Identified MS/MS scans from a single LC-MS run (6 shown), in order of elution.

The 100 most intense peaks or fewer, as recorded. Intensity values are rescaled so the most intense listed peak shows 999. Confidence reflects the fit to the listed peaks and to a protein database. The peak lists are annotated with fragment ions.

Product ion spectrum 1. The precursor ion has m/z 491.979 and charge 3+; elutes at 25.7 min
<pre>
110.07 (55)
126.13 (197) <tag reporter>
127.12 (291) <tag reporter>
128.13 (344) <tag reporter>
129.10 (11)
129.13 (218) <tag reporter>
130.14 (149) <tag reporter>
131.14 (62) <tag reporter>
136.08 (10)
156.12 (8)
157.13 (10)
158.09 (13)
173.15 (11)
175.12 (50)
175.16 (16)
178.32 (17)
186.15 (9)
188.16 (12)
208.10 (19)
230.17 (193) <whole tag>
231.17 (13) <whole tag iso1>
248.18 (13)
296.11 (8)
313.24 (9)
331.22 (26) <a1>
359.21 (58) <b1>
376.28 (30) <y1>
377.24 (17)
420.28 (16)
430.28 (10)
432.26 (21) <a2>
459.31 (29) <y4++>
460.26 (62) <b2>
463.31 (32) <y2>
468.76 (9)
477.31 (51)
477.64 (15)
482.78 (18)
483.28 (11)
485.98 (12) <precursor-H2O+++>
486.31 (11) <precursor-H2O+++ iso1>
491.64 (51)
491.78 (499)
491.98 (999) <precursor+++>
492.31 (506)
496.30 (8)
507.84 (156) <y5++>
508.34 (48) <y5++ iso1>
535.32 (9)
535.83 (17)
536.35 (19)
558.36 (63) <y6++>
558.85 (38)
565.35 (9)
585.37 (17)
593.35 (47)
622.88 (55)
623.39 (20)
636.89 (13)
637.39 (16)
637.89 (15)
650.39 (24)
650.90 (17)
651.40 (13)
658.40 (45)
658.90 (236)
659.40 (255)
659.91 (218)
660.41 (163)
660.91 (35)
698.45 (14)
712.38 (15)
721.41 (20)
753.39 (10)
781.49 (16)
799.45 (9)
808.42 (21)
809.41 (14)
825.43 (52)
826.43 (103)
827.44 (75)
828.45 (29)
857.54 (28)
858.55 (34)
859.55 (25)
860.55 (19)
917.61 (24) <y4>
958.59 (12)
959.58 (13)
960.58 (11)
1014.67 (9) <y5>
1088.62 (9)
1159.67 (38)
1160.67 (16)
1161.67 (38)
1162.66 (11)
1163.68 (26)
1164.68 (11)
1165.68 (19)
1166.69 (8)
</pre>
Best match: (+229.16)-ETPPK(+229.16)SK(+229.16)
Confidence: high
Next best: none close
Matched intensity: 47% | Source protein: Heterochromatin protein 1-binding protein 3 (HP1BP3, Q5SSJ5) | Precursor neutral mass: 1472.915 Da | Residues the ladder does not order: P4-K5

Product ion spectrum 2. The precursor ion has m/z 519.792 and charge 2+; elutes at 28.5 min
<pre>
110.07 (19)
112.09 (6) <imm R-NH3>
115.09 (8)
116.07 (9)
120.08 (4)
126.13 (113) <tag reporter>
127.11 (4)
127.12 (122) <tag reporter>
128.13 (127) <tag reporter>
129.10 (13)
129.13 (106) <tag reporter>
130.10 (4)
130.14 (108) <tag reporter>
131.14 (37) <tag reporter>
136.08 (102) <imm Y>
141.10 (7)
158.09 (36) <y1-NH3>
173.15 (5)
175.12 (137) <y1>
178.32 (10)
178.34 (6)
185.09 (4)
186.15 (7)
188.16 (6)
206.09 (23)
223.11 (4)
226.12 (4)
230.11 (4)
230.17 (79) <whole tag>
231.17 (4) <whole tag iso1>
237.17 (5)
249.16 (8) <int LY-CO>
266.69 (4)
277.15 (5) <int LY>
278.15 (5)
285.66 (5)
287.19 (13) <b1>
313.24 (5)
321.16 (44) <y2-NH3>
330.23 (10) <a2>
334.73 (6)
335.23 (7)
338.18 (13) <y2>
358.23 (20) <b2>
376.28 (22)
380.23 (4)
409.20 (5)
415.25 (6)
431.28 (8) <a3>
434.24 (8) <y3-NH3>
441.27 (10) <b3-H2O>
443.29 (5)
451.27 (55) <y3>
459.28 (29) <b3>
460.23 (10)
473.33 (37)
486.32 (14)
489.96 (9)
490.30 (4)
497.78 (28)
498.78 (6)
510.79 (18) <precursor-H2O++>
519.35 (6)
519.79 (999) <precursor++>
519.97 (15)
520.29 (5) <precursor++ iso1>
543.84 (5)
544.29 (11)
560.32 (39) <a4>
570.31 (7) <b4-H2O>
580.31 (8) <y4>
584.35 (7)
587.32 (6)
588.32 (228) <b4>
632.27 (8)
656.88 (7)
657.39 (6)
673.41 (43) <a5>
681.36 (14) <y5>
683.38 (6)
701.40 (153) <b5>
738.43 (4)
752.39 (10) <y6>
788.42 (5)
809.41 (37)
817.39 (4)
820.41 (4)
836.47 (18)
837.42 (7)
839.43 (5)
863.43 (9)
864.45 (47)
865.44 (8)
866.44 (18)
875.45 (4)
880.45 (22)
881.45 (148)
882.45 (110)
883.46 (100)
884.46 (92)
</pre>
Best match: (+229.16)-GATELYR
Confidence: very high
Next best: none close
Matched intensity: 72% | Source protein: Heparan sulfate 2-O-sulfotransferase 1 (HS2ST1, Q7LGA3) | Precursor neutral mass: 1037.569 Da | Residues the ladder does not order: none

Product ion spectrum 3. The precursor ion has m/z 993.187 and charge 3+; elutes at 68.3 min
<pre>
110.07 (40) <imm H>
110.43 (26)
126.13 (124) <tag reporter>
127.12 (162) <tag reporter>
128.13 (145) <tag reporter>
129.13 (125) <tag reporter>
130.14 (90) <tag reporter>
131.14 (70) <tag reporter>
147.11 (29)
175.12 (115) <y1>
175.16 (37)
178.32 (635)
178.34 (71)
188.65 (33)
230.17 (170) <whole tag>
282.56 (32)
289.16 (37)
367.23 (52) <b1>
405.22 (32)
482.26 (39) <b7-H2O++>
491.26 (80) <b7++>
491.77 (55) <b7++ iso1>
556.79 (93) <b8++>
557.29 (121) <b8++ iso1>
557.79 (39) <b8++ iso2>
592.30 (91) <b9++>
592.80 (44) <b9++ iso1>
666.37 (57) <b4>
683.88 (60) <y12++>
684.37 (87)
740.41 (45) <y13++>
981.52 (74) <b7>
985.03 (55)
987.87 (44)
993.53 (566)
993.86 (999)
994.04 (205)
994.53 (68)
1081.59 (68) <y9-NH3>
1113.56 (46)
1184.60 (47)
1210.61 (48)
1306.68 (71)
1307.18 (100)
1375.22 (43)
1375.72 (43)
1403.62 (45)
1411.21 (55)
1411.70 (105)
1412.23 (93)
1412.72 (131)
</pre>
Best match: (+229.16)-HGLEVSEMAVSELPGNPNAVWTVRR
Confidence: high
Next best: none close
Matched intensity: 34% | Source protein: Splicing factor 3B subunit 3 (SF3B3, Q15393) | Precursor neutral mass: 2976.539 Da | Residues the ladder does not order: G2-E4, V5-E7, V10-E12, P14-R24

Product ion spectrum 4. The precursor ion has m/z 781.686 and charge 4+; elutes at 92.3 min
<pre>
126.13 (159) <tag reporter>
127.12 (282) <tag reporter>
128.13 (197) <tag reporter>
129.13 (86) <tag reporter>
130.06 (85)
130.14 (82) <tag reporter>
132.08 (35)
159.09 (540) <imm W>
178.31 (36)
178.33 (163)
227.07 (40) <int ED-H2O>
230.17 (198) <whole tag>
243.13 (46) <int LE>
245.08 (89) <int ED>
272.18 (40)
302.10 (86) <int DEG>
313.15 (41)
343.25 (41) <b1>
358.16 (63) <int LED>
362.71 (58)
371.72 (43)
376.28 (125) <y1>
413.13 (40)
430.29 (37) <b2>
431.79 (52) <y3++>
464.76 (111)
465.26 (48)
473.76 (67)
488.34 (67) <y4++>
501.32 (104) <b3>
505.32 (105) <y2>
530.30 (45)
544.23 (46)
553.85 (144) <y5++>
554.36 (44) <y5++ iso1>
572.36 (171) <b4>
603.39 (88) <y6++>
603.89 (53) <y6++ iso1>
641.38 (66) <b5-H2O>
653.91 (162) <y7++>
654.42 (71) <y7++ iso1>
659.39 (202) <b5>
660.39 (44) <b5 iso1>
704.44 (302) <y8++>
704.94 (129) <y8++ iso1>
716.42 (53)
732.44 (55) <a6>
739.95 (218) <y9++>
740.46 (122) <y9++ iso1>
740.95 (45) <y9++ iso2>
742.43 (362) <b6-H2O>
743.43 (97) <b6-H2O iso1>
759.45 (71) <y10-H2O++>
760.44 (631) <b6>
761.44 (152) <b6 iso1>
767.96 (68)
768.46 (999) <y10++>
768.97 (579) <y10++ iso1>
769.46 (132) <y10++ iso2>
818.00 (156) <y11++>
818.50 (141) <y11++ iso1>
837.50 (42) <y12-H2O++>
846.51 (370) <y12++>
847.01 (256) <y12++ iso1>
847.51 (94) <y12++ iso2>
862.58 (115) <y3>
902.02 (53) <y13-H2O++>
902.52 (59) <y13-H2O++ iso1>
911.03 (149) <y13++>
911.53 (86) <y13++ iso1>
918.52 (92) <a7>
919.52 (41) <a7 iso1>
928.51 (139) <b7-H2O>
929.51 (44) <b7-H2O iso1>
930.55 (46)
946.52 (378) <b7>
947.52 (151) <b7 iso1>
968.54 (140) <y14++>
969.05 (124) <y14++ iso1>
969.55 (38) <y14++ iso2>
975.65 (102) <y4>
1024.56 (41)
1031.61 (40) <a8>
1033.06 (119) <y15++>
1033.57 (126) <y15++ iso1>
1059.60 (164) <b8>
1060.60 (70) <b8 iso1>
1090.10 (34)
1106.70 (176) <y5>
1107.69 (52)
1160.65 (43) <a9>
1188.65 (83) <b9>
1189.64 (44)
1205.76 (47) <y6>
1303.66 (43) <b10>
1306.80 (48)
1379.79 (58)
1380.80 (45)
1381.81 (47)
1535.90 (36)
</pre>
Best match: (+229.16)-LSAASTWLEDEGVGATTVMLK(+229.16)EK(+229.16)
Confidence: very high
Next best: none close
Matched intensity: 89% | Source protein: Hypoxia up-regulated protein 1 (HYOU1, Q9Y4L1) | Precursor neutral mass: 3122.715 Da | Residues the ladder does not order: none

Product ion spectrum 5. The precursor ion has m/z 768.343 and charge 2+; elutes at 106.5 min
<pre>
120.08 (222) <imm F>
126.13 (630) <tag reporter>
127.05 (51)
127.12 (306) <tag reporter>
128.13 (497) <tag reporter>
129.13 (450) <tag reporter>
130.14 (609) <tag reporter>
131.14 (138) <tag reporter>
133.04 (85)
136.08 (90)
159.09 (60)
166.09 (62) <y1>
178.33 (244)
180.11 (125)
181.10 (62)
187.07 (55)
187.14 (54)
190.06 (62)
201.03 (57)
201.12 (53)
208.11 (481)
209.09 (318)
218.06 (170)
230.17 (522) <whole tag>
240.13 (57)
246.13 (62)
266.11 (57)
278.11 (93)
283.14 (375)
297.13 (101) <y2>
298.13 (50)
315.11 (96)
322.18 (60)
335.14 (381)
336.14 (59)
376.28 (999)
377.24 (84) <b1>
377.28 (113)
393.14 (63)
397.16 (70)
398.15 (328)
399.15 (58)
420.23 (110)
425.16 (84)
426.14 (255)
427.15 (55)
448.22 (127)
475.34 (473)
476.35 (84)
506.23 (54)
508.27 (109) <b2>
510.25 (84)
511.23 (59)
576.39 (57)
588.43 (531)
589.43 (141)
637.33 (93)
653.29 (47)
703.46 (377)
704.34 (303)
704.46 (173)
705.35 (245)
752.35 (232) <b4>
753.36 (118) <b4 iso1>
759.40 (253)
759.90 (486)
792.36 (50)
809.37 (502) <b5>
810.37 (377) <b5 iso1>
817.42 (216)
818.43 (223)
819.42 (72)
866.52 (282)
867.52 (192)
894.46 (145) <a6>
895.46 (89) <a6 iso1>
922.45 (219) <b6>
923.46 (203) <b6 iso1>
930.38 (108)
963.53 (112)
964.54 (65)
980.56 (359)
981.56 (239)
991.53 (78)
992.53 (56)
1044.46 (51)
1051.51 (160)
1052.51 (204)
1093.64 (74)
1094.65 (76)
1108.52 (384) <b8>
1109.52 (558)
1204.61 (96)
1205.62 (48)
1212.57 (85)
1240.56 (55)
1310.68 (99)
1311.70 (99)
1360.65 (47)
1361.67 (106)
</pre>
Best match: (+229.16)-FMEDGLEGMMF
Confidence: high
Next best: none close
Matched intensity: 32% | Source protein: Replication factor C subunit 3 (RFC3, P40938) | Precursor neutral mass: 1534.671 Da | Residues the ladder does not order: E3-D4, E7-G8

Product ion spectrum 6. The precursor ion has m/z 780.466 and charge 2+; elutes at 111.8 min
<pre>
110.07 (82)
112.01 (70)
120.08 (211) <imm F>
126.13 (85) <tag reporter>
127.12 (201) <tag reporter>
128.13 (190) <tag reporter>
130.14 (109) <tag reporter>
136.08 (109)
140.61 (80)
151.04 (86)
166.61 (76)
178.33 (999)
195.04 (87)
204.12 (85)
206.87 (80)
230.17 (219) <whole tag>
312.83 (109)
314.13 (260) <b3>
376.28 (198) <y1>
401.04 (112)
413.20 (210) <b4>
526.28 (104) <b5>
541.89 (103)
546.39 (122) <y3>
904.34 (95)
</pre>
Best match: (+42.01)-AEAVLIDLFGLK(+229.16)
Confidence: high
Next best: none close
Matched intensity: 47% | Source protein: Purine nucleoside phosphorylase LACC1 (LACC1, Q8IV20) | Precursor neutral mass: 1558.917 Da | Residues the ladder does not order: A1-A3, I6-F9, G10-L11

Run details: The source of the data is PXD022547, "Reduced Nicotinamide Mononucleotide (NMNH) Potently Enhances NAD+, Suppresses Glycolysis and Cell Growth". Species sampled: Homo sapiens. Sample conditions: material: cultured cells. The digestion used trypsin. Setup: Orbitrap Fusion Lumos, HCD.